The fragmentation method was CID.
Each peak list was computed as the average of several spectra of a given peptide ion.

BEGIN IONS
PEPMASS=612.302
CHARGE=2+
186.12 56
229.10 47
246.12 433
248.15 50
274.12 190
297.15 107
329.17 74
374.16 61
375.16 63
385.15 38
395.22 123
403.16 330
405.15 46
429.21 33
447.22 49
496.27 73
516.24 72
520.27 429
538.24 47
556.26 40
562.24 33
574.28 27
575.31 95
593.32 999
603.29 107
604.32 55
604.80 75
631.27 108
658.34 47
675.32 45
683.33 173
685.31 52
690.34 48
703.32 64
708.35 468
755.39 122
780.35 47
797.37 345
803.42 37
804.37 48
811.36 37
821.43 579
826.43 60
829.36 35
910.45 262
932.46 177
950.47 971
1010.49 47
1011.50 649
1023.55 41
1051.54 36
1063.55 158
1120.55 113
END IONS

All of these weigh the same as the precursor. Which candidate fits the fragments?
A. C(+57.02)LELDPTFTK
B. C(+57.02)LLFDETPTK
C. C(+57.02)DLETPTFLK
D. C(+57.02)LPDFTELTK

Best fit: A

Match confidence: secure
Marked peaks: 593.32 is y(5), 950.47 is y(8), 821.43 is y(7), 708.35 is y(6), 246.12 is a(2), 403.16 is b(3), 274.12 is b(2), 932.46 is y(8)-H2O, 1063.55 is y(9), 395.22 is y(3), 631.27 is b(5), 603.29 is precursor-H2O++, 575.31 is y(5)-H2O, 496.27 is y(4), 516.24 is b(4), 375.16 is a(3), 248.15 is y(2), 447.22 is int PTFT, 690.34 is y(6)-H2O, 385.15 is b(3)-H2O, 803.42 is y(7)-H2O, 811.36 is b(7)-H2O, 829.36 is b(7)